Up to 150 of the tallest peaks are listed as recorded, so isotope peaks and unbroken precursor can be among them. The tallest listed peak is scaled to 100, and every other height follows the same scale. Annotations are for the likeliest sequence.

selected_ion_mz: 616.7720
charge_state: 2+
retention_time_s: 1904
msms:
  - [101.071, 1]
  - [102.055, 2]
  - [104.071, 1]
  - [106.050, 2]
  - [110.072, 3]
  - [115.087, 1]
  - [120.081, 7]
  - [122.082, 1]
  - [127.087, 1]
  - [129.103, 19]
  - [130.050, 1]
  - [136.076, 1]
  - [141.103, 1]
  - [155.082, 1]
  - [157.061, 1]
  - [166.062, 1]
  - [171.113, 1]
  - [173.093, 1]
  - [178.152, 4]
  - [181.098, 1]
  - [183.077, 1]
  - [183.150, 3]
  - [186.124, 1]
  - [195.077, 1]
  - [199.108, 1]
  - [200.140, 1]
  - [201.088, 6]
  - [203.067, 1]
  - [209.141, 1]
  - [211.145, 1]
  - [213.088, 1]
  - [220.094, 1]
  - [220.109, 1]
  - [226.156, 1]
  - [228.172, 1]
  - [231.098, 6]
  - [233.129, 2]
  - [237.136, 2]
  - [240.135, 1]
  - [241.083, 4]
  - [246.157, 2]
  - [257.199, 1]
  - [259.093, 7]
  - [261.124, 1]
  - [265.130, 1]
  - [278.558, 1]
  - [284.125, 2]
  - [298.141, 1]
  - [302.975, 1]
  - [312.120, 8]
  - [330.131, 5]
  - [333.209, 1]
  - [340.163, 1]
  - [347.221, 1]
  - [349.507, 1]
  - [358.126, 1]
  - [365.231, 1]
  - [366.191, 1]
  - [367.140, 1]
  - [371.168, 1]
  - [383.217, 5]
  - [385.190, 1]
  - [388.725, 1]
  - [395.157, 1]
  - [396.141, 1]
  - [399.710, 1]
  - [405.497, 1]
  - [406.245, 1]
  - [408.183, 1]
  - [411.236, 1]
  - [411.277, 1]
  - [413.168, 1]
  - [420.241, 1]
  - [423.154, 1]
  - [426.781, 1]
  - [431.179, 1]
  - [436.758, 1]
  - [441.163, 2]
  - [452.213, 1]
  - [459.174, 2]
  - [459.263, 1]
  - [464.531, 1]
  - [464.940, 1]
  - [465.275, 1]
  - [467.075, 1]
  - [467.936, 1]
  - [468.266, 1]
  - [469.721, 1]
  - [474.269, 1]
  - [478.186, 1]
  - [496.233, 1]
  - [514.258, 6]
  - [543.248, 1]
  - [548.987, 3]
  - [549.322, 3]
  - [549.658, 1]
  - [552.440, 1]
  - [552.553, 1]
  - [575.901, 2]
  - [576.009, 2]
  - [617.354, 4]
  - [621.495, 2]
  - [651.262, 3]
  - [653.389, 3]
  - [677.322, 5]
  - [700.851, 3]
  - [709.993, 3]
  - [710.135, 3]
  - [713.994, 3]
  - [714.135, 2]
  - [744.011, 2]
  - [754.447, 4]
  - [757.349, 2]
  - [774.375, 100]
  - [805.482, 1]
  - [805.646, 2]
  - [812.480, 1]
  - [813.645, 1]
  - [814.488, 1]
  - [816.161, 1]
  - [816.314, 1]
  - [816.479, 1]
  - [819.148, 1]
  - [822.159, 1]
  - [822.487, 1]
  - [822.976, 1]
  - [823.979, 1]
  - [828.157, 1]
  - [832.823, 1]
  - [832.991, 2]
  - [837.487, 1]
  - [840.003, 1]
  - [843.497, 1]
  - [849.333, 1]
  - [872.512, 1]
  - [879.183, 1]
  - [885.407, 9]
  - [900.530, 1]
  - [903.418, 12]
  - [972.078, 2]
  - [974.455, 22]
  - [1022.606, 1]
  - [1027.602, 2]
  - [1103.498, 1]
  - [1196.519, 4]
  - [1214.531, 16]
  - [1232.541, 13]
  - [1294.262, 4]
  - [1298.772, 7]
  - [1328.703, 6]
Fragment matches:
774.375 y6
974.455 y8
1232.541 p
903.418 y7
885.407 y7-18
312.120 b3-18
259.093 b2
201.088 EA internal
514.258 y4
231.098 a2
677.322 y5
383.217 y3
330.131 b3
241.083 b2-18
110.072 immonium H
102.055 a1
441.163 b4-18
757.349 y6-17
459.174 b4
233.129 PY-28 internal
246.157 y2
543.248 y9-18(2+)
431.179 a4
173.093 EA-28 internal
1103.498 y9
136.076 immonium Y
298.141 AEP internal
261.124 PY internal
183.077 EA-18 internal
366.191 y3-17
452.213 y7(2+)
Possible identities: {"EEAEPYMHRA": 0.99}
Precursor mass error: +0.2 ppm
Share of listed intensity explained: 56%
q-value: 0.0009
Protein match: Serine/threonine-protein kinase TAO2 (TAOK2, Q9UL54)
Position in protein: 333-342
Observed mass: 1231.529 Da
Order taken from the database: R9-A10

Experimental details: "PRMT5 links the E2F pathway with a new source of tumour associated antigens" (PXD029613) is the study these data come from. The analysed material came from Homo sapiens. Peptides analyzed as is, no protease digest. Source instrument: Orbitrap Fusion Lumos.